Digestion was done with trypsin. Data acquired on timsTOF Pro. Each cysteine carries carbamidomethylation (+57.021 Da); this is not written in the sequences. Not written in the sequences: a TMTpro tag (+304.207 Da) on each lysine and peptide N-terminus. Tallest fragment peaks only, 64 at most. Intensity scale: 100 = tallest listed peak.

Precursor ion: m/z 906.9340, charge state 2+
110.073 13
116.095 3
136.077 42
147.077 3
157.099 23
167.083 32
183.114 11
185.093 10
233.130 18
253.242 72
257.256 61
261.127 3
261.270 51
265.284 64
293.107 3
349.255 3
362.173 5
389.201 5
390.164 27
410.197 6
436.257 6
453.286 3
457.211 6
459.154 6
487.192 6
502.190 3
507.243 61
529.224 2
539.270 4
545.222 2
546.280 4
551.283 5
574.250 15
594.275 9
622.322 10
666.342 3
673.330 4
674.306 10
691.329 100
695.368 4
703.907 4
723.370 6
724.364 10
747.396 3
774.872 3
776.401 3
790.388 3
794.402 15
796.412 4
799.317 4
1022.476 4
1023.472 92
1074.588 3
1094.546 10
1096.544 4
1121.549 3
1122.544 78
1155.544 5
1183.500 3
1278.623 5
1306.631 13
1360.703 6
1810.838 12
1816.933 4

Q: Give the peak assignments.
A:
410.197 y3 +YEV
507.243 y4 +P
594.275 y5 +S
691.329 y6 +P
790.388 y7 +V
436.257 b1 +M
551.283 b2 +D
622.322 b3 +A
723.370 b4 +T
794.402 b5 +A
1023.472 b7 +ND
1122.544 b8 +V
1306.631 b10 +PS
673.330 y6-18
776.401 b5-18
695.368 a4
1094.546 a8
157.099 int. PS-28
167.083 int. PS-18
185.093 int. PS
390.164 int. PYE
574.250 int. PSPYE
136.077 imm Y

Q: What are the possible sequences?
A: MDATANDVPSPYEV
Confidence: 99%

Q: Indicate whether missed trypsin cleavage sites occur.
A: No, none.

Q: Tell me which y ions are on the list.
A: y3, y4, y5, y6 and y7.

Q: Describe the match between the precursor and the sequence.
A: The error is -2.1 ppm, given a calculated m/z of 906.9359.